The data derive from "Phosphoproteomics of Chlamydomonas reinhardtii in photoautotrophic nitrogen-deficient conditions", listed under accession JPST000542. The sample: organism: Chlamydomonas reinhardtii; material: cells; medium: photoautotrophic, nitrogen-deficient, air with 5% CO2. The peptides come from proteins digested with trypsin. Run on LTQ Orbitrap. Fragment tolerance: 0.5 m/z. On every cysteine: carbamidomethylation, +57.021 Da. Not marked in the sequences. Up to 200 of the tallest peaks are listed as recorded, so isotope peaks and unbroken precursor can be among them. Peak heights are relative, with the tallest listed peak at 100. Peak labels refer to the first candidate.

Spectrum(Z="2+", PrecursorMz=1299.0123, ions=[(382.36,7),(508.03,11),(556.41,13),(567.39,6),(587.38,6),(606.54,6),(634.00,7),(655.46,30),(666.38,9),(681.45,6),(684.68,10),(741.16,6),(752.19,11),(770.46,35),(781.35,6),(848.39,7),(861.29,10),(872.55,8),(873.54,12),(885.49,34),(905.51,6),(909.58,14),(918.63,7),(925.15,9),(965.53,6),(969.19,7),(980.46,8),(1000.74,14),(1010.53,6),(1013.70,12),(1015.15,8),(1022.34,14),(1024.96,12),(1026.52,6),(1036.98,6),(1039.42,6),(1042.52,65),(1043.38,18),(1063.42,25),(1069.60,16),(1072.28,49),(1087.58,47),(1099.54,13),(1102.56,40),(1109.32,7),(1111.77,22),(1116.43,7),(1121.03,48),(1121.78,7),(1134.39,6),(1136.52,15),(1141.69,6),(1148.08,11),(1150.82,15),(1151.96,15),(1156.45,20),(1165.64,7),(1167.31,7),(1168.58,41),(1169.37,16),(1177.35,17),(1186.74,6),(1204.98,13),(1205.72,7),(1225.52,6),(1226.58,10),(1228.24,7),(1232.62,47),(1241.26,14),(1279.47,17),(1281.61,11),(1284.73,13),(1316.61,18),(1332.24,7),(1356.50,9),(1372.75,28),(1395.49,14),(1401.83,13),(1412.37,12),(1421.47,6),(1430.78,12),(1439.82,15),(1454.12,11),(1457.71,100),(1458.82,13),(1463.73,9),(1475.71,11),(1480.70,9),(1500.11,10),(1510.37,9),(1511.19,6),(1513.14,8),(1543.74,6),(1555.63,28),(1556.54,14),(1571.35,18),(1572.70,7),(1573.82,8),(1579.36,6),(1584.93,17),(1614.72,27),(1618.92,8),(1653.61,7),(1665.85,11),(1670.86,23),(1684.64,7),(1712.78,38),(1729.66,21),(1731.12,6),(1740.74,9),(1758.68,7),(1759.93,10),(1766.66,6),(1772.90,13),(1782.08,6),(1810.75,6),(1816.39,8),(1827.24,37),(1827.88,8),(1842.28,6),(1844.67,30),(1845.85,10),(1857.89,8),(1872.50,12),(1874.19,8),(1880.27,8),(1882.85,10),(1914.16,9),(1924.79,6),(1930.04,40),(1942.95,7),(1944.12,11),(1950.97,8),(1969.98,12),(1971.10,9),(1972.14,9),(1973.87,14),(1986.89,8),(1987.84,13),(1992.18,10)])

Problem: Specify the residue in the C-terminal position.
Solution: The residue is lysine (K).

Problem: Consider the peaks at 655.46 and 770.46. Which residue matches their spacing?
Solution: The spacing of 115.00 matches aspartate (D), whose residue mass is 115.03.

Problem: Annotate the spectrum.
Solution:
655.46,y5+
770.46,y6+
885.49,y7+
1087.58,y9+
1555.63,y13+
1121.03,y22++
1042.52,b13+
1099.54,b14+
1395.49,b16+
1712.78,b19+
1457.71,y13-H3PO4+
1572.70,y14-H3PO4+
1653.61,y14-NH3+
1758.68,y16-H3PO4+
965.53,y19-H3PO4++
1986.89,y20-H3PO4+
1072.28,y22-H3PO4++
1136.52,y23-H3PO4++
666.38,b9-H2O+
1168.58,b15-H3PO4+
1614.72,b19-H3PO4+
1729.66,b20-H3PO4+
1844.67,b21-H3PO4+
1924.79,b21-H2O+
1684.64,a19+
1043.38,b13+ M+1
1458.82,y13-H3PO4+ M+1
1556.54,y13+ M+1
1573.82,y14-H3PO4+ M+1
1845.85,b21-H3PO4+ M+1
1987.84,y20-H3PO4+ M+1

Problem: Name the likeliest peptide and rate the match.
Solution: {"GLGEVGGGGGGEDGS[Phospho]EDSDDDFFTLK": "fairly high, 90%", "GLGEVGGGGGGEDGSEDS[Phospho]DDDFFTLK": "very low, 10%"}

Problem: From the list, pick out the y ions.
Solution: y5, y6, y7, y9, y13 and y22.

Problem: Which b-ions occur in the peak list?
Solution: b13, b14, b16 and b19.

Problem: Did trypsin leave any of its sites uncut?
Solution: It has none.